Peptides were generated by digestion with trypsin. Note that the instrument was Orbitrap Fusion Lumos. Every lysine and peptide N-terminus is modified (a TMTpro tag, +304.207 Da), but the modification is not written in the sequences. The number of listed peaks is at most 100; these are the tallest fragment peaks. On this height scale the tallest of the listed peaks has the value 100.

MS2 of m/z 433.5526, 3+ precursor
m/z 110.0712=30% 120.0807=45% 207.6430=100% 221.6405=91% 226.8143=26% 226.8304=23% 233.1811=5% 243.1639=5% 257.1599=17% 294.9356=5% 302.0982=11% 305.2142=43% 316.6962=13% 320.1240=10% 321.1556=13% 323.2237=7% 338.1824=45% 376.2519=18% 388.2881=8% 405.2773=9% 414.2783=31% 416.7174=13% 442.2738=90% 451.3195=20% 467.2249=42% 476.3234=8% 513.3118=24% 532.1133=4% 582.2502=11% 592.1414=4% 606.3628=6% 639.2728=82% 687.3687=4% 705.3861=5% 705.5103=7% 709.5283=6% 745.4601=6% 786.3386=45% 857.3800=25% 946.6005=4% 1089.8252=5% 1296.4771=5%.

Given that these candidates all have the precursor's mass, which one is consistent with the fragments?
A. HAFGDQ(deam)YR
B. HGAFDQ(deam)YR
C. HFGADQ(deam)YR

Select A (HAFGDQ(deam)YR).

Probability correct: 99%
Fragment annotation:
- 338.1824: y2
- 467.2249: y3
- 582.2502: y4
- 639.2728: y5
- 786.3386: y6
- 857.3800: y7
- 442.2738: b1
- 221.6405: b1++
- 513.3118: b2
- 257.1599: b2++
- 416.7174: b5++
- 321.1556: y2-NH3
- 414.2783: a1
- 302.0982: int GDQ(deam)
- 320.1240: int FGD
- 110.0712: imm H
- 120.0807: imm F
- 305.2142: tag ion